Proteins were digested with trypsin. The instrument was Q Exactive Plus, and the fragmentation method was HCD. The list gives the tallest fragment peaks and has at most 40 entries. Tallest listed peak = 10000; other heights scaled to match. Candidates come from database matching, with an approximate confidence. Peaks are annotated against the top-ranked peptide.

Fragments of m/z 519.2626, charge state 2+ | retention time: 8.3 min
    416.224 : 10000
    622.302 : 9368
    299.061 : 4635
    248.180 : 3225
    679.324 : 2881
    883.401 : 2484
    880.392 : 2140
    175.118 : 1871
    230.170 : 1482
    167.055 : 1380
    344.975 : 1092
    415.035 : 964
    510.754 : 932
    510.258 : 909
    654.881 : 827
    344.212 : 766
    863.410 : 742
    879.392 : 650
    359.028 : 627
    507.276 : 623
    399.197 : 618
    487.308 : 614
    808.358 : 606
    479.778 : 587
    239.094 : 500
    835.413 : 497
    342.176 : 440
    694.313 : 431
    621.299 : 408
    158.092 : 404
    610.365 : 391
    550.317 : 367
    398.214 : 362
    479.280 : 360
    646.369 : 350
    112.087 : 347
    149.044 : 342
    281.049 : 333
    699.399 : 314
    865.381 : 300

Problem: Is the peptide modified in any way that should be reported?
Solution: Yes. What should be reported: a TMT 6/10/11-plex tag on the N-terminus.

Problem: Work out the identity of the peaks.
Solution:
ion	m/z
y1	175.118
y4	416.224
y6	694.313
b1	344.212
b2	507.276
b3	622.302
b4	679.324
b6	863.410
y1-NH3	158.092
y3-NH3	342.176
y4-H2O	398.214
y4-NH3	399.197
a2	479.280
a6	835.413
precursor-H2O++	510.258
precursor-NH3++	510.754
immonium R-NH3	112.087
intact tag	230.170

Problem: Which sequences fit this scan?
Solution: [+229.1629]-NYDGPSR
ID confidence: high
Runners-up: n/a

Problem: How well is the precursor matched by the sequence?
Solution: The calculated value is m/z 519.2643, and the resulting error is -3.3 ppm.

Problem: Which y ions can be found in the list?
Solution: y1, y4 and y6.

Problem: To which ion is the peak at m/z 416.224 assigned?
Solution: Peak m/z 416.224 -> y4: the last 4 residues (GPSR), charge 1+.